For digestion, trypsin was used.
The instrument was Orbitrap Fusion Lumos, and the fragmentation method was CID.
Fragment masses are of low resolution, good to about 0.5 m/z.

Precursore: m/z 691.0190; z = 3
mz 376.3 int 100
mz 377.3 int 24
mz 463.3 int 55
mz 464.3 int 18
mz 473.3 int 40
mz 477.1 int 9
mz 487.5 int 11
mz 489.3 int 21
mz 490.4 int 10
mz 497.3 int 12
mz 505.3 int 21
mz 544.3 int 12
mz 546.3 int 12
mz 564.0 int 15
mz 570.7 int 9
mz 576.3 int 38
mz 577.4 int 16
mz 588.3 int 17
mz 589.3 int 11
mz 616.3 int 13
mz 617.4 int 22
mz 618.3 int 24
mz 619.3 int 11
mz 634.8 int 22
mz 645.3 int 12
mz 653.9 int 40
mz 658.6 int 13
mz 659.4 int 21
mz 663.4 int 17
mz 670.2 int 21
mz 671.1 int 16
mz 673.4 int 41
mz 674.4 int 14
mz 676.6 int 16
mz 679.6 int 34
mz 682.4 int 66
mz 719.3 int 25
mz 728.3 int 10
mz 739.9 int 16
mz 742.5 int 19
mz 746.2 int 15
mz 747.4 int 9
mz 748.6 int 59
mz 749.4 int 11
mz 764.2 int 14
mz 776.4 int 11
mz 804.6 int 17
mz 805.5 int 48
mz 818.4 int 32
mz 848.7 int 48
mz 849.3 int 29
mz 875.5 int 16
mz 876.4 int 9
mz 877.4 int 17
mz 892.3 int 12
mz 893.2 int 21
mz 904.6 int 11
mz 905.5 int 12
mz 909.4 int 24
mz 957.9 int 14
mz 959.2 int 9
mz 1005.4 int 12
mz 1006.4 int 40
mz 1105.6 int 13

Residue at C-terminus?
Lysine, symbol K.

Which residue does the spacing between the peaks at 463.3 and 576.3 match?
Observed 113.0, residue mass 113.1, matched to leucine or isoleucine (L/I).

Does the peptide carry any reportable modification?
Yes, record a TMT 6/10/11-plex tag on the N-terminus, oxidation on M5 and a TMT 6/10/11-plex tag on K13.

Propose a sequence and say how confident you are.
(tmt)-QQELM(ox)DENFDLSK(tmt), probability 0.99

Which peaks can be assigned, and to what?
y1	376.3
y1 13C	377.3
y2	463.3
y2 13C	464.3
y6++	477.1
y3	576.3
y3 13C	577.4
b8++	617.4
b4	728.3
b10++	748.6
b12++	848.7
b5	875.5
b5 13C	876.4

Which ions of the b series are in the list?
b4, b5, b8, b10 and b12.

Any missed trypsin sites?
The peptide contains none.